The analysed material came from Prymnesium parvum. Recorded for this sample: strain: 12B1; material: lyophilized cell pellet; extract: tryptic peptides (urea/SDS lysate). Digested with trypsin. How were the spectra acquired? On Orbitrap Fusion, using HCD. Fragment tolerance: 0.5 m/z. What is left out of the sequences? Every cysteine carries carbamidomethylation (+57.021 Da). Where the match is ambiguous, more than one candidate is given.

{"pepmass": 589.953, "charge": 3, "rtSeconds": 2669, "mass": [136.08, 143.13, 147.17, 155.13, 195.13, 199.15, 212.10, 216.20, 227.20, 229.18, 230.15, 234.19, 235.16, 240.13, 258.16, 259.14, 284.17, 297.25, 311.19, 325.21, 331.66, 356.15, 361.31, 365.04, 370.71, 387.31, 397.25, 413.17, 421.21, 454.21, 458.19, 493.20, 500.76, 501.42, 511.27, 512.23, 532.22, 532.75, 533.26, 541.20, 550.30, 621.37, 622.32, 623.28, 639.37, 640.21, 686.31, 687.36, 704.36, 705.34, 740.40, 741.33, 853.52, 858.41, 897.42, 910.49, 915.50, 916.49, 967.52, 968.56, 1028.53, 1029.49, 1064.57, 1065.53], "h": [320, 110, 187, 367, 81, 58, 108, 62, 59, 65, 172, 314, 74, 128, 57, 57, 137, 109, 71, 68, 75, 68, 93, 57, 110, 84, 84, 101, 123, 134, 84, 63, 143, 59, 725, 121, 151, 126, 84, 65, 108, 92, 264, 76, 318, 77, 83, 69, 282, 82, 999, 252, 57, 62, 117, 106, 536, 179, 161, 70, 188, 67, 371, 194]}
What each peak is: y1 +K at 147.17, y2 +S at 234.19, y3 +Y at 397.25, y3^2 at 199.15, y4 +G at 454.21, y5 +G at 511.27, y6 +Q at 639.37, y7 +T at 740.40, y7^2 at 370.71, y8 +I at 853.52, y9 +G at 910.49, y10 +G at 967.52, y11 +P at 1064.57, b2 +GP at 155.13, b3 +E at 284.17, b4 +E at 413.17, b5 +K at 541.20, b6 +Y at 704.36, b8 +PG at 858.41, b9 +G at 915.50, b9^2 at 458.19, b10 +I at 1028.53, y2-H2O at 216.20, y5-H2O at 493.20, y6-H2O at 621.37, y6-NH3 at 622.32, b9-H2O at 897.42, b6-H2O or b14^2 at 686.31, immonium Y at 136.08, y5 iso1 at 512.23, y6-NH3 iso1 at 623.28, y6 iso1 at 640.21, b6 iso1 at 705.34, y7 iso1 at 741.33, b9 iso1 at 916.49, y10 iso1 at 968.56, b10 iso1 at 1029.49, y11 iso1 at 1065.53
Top hit: GPEEKYPGGITQGGYSK
Estimated probability: 0.99
Mods: none | Molecular formula: C78H118N20O27 | Calculated monoisotopic mass: 1766.8475 Da | Backbone bonds with an ion: 15 of 16 | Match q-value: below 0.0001 | Organism: Prymnesium parvum | Observed mass: 1766.837 Da